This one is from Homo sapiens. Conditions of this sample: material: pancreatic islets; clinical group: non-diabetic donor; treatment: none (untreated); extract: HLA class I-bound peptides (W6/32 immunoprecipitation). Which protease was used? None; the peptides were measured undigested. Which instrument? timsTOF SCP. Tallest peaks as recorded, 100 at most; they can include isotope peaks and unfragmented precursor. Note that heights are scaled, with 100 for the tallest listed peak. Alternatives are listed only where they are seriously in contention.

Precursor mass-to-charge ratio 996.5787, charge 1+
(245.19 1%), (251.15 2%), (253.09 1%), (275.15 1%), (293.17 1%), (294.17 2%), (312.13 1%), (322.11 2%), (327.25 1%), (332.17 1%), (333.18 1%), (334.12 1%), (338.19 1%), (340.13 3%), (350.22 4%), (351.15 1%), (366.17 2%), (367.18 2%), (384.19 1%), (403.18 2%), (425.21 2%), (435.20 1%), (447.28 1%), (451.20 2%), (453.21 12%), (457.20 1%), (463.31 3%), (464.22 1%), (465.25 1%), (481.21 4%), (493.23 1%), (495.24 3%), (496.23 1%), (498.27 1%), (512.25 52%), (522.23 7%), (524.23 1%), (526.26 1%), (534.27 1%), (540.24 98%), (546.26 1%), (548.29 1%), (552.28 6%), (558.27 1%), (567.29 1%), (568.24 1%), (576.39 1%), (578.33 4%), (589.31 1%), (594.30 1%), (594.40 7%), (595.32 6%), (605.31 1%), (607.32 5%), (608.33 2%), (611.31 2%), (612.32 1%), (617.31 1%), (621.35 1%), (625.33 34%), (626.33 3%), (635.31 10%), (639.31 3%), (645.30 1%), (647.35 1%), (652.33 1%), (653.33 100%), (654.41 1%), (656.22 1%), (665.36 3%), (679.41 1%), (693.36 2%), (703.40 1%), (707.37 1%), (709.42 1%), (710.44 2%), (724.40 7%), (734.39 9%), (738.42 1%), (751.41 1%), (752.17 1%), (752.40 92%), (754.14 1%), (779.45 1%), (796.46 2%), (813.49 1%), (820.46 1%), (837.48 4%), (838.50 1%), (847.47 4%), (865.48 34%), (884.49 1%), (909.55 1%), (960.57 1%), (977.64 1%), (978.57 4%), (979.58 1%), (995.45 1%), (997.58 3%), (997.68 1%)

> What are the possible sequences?
SLSDHIVLL
Assignment confidence: near certain

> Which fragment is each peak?
245.19 = y2 | 251.15 = internal HI | 253.09 = internal DH | 322.11 = internal SDH-H2O | 340.13 = internal SDH | 350.22 = internal HIV | 366.17 = internal DHI | 403.18 = b4 | 453.21 = internal LSDH | 463.31 = internal HIVL | 465.25 = internal DHIV | 512.25 = a5 | 522.23 = b5-H2O | 540.24 = b5 | 594.40 = y5 | 625.33 = a6 | 626.33 = a6+i | 635.31 = b6-H2O | 653.33 = b6 | 709.42 = y6 | 724.40 = a7 | 734.39 = b7-H2O | 752.40 = b7 | 796.46 = y7 | 837.48 = a8 | 838.50 = a8+i | 847.47 = b8-H2O | 865.48 = b8 | 909.55 = y8 | 978.57 = precursor-H2O | 979.58 = precursor-H2O+i

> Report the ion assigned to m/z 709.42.
m/z: 709.42 | Ion: y6 | Description: the last 6 residues (DHIVLL), charge 1+

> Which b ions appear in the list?
b4, b5, b6, b7 and b8.

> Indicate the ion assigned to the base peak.
The signal at m/z 653.33 corresponds to b6, namely the first 6 residues (SLSDHI), charge 1+.

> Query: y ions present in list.
y2, y5, y6, y7 and y8.